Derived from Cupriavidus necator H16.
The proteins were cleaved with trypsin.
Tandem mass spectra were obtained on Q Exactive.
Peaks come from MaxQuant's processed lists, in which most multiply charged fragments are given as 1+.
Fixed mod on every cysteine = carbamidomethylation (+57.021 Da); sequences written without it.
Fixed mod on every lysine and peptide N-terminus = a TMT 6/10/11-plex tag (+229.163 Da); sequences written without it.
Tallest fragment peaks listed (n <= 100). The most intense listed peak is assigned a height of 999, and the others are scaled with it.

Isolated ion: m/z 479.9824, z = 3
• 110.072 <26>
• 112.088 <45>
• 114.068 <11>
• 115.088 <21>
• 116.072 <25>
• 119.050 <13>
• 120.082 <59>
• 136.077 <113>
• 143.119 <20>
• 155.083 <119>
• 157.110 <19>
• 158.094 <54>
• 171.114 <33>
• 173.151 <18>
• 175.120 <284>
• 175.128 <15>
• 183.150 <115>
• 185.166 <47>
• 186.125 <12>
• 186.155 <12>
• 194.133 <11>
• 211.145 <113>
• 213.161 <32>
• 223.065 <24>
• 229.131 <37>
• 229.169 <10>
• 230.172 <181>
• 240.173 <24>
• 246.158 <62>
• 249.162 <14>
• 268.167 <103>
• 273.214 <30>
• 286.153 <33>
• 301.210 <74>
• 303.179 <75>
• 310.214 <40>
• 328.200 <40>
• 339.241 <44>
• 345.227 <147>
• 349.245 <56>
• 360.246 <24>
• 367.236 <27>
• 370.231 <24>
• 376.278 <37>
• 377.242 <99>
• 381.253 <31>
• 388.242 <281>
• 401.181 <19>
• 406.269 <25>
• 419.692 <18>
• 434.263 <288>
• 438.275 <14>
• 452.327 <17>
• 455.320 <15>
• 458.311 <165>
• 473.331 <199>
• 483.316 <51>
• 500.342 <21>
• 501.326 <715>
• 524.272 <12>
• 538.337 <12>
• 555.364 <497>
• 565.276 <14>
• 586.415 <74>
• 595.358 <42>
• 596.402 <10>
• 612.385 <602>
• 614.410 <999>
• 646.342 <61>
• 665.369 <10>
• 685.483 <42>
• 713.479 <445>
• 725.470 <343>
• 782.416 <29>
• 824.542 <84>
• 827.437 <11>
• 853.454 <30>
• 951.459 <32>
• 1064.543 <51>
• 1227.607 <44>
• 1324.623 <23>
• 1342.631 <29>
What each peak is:
175.12  y1
246.16  y2
345.23  y3
458.31  y4
555.36  y5
612.39  y6
725.47  y7
824.54  y8
301.21  b1
388.24  b2
501.33  b3
614.41  b4
713.48  b5
157.11  y1-18
158.09  y1-17
229.13  y2-17
328.20  y3-17
538.34  y5-17
595.36  y6-17
370.23  b2-18
483.32  b3-18
596.40  b4-18
273.21  a1
360.25  a2
473.33  a3
586.42  a4
685.48  a5
143.12  internal LG-28
155.08  internal GP
171.11  internal LG
183.15  internal PL-28
185.17  internal LV-28
211.15  internal PL
213.16  internal LV
268.17  internal LGP
310.21  internal PLV
367.24  internal VLGP
381.25  internal LGPL
112.09  immonium R-17
230.17  whole tag
Suggested sequence: ASILVLGPLVAR
Confidence: firm
Competing matches: nothing close
Formula: C64[13C]4H121N16[15N]O16 | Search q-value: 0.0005 | Observed mass: 1436.925 Da